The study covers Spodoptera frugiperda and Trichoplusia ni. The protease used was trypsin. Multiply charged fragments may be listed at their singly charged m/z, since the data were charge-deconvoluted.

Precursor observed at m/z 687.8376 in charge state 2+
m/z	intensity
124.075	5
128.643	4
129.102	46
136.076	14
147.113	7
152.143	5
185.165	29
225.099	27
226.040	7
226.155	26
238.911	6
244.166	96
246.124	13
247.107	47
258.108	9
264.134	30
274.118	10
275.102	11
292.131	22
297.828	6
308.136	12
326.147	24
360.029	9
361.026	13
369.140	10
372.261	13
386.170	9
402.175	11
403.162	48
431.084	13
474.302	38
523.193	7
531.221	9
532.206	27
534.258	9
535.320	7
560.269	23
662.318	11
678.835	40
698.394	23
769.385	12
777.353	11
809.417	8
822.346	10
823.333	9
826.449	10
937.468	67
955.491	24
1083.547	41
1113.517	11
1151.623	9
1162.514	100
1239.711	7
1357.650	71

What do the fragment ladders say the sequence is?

At charge 2+, a precursor m/z of 687.8376 gives a neutral mass of 1373.661 Da.

Stepping through the y ions from the C-terminus, beginning from water plus a proton (19.018):
y1 147.113: +128.095 = K
y2 244.166: +97.053 = P
y3 372.261: +128.095 = K
y4 535.320: +163.059 = Y
y5 698.394: +163.074 = Y
y6 826.449: +128.055 = Q
y7 955.491: +129.042 = E
y8 1083.547: +128.056 = Q
Difference between MH+ and the last y ion: 291.12 = possibly Q + Y (order not shown)

Partial sequence: [gap 291.12]QEQYYKPK.

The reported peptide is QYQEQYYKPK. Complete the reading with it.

QY weighs 291.122, for the gap of 291.12.
Whole peptide: calculated 1373.662 Da, measured 1373.661.

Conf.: near certain, 99%
Annotated peaks:
147.113	y1
244.166	y2
372.261	y3
535.320	y4
698.394	y5
826.449	y6
955.491	y7
1083.547	y8
292.131	b2
129.102	y1-H2O
226.155	y2-H2O
809.417	y6-NH3
937.468	y7-H2O
274.118	b2-H2O
275.102	b2-NH3
402.175	b3-H2O
403.162	b3-NH3
531.221	b4-H2O
532.206	b4-NH3
822.346	b6-H2O
823.333	b6-NH3
1113.517	b8-H2O
264.134	a2
678.835	p-H2O++
258.108	int. QE
386.170	int. QEQ
136.076	imm. Y